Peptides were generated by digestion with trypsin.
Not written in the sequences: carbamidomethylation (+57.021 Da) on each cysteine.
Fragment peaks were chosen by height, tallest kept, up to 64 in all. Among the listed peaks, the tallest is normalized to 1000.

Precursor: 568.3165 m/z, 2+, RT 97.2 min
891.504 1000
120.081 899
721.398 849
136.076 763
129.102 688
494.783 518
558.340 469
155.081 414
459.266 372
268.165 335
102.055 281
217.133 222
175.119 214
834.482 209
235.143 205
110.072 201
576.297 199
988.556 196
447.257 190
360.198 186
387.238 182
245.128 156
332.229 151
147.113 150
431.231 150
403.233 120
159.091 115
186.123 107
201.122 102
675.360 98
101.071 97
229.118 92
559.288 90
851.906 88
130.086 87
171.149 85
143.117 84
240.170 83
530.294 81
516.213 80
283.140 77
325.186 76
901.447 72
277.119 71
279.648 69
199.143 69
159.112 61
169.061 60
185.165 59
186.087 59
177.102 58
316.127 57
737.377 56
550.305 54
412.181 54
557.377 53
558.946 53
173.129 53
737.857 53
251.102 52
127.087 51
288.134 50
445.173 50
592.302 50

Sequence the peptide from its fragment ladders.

Precursor at m/z 568.3165 and 2+, hence neutral mass 1134.618 Da.

Reading the y ions from the C-terminus, with water plus a proton (19.018) as the start:
y1 175.119: +156.101 = R
y3 360.198: +185.079 = a gap, perhaps A + N, or G + Q
y4 459.266: +99.068 = V
y5 558.340: +99.074 = V
y6 721.398: +163.058 = Y
y7 834.482: +113.084 = L/I
y8 891.504: +57.022 = G
y9 988.556: +97.052 = P
Step from the last y ion to MH+: 147.07 = F

That gives FPGLYVV(185.079 Da)R; these steps do not settle the rest. I and L are not distinguished.

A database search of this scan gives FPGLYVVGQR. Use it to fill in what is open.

185.079: GQ, 185.080 by calculation
Its calculated mass is 1134.619 Da, and the precursor gives 1134.618.

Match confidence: 0.99
Peak labels: 101.071: immonium Q; 120.081: immonium F; 127.087: internal PG-CO; 136.076: immonium Y; 155.081: internal PG; 171.149: internal VV-CO; 175.119: y(1); 186.087: internal GQ; 199.143: internal VV; 217.133: a(2); 245.128: b(2); 268.165: internal PGL; 360.198: y(3); 431.231: internal PGLY; 459.266: y(4); 494.783: y(9)(2+); 530.294: internal PGLYV; 558.340: y(5); 721.398: y(6); 834.482: y(7); 891.504: y(8); 988.556: y(9)